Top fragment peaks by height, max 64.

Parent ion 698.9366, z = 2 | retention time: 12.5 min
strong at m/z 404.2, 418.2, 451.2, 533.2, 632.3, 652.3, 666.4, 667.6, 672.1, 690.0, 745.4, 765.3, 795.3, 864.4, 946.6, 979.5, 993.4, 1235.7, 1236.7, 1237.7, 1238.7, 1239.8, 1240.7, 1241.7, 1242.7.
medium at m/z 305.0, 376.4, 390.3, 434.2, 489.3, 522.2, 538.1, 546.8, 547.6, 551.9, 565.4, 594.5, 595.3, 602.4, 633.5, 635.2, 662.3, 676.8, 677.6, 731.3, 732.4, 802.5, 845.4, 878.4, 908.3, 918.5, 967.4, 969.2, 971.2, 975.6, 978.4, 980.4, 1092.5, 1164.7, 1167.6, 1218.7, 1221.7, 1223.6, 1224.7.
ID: [+304.2054]-VEVIGGSK[+304.2054] 99%
Modified residues: an iTRAQ 8-plex tag on the N-terminus and an iTRAQ 8-plex tag on K8
Monoisotopic mass: 1395.8547 Da
Explained intensity: 30%
Bonds covered: 6 of 7
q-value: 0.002
Source protein: Hydroxyacylglutathione hydrolase, cytoplasmic isozyme (GLO2, Q05584)
Residues the ladder does not order: G6-S7
Explained peaks: 652.3: y4, 632.3: b3, 765.3: y5, 745.4: b4, 993.4: y7, 690.0: parent-H2O++, 451.2: y1, 404.2: b1, 946.6: b7, 533.2: b2, 864.4: y6, 595.3: y3, 635.2: y4-NH3, 802.5: b5, 376.4: a1, 434.2: y1-NH3, 918.5: a7

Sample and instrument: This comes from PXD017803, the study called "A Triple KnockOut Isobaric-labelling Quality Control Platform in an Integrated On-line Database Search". Origin (species): Saccharomyces cerevisiae. The peptides come from proteins digested with trypsin. Ions fragmented via CID. Low-resolution MS/MS; allow 0.5 m/z on fragment masses.